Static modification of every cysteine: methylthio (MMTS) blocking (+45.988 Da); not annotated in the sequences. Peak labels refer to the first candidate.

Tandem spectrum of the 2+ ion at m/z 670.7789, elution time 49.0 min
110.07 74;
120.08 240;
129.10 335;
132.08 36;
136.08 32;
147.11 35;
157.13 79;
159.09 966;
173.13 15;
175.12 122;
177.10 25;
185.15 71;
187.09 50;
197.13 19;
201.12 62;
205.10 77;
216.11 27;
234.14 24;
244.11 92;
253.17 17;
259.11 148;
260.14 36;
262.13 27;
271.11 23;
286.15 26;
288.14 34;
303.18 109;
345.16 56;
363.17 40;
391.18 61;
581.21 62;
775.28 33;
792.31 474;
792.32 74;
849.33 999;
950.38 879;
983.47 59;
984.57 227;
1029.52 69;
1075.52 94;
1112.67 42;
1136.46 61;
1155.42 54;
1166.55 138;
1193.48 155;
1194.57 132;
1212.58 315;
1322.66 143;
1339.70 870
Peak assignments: y7 (849.33), imm W (159.09), y8 (950.38), y6 (792.31), imm F (120.08), y10 (1193.48), y1 (175.12), y2 (303.18), internal-GW (244.11), b2 (205.10), y4 (581.21), y9 (1136.46), b3 (391.18), internal-GWT (345.16), b2-H2O (187.09), internal-WT-CO (260.14), internal-WT (288.14), y6-NH3 (775.28), internal-GW-CO (216.11), y2-NH3 (286.15), a2 (177.10)
Proposed sequence: FGWTGPNCEQR
How sure: very strong, 99%
Molecular formula: C57H81N17O17S2
Theoretical neutral mass: 1339.5438 Da
Matched intensity: 58%
Bonds covered: 8 of 10
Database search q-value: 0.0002
Measured neutral mass: 1339.543 Da
Order not shown by the fragments: P6-N7, C8-E9

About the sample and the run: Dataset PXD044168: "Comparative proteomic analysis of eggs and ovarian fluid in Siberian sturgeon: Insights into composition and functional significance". The sample analysed here came from Acipenser baerii. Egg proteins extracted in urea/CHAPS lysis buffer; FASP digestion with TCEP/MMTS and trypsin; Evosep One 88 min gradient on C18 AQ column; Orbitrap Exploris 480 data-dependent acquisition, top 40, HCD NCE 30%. Proteins were digested with trypsin. Data acquired on Orbitrap Exploris 480.